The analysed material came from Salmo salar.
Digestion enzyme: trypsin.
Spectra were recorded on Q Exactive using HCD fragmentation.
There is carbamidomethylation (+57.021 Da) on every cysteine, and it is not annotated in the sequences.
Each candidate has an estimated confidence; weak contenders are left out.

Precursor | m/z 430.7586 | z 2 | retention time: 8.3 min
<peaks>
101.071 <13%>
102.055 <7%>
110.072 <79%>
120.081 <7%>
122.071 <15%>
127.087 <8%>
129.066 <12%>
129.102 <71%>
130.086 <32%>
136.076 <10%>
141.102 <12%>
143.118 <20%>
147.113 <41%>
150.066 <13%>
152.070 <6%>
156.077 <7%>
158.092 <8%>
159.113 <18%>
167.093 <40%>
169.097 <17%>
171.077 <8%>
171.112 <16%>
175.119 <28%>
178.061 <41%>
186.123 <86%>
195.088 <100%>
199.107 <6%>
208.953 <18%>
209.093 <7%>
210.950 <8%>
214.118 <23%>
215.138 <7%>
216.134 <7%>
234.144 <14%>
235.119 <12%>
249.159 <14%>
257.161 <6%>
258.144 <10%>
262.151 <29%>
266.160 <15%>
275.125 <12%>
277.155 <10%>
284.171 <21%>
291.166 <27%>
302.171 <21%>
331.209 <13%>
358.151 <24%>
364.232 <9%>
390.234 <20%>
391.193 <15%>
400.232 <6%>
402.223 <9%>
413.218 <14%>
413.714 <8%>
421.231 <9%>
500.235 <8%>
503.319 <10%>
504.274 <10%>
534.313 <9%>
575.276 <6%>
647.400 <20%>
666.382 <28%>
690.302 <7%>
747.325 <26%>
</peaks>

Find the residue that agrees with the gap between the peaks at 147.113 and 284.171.
The observed gap, 137.058, agrees with the residue mass of histidine (H), 137.059.

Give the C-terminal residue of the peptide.
Lysine [K].

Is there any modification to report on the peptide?
No, there is none to report.

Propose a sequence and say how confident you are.
1. NVIIHHK: 99%

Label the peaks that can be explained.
{"147.11": "y1", "284.17": "y2", "421.23": "y3", "534.31": "y4", "647.40": "y5", "214.12": "b2", "129.10": "y1-H2O", "130.09": "y1-NH3", "266.16": "y2-H2O", "186.12": "a2", "364.23": "internal IIH", "110.07": "imm. H"}
Likely interfering peptide: GHYIVGSK, 2+, precursor 430.74. Ions: b2 195.09, y2 234.14, y3 291.17, b3 358.15, y4 390.23, y5 503.32, y6 666.38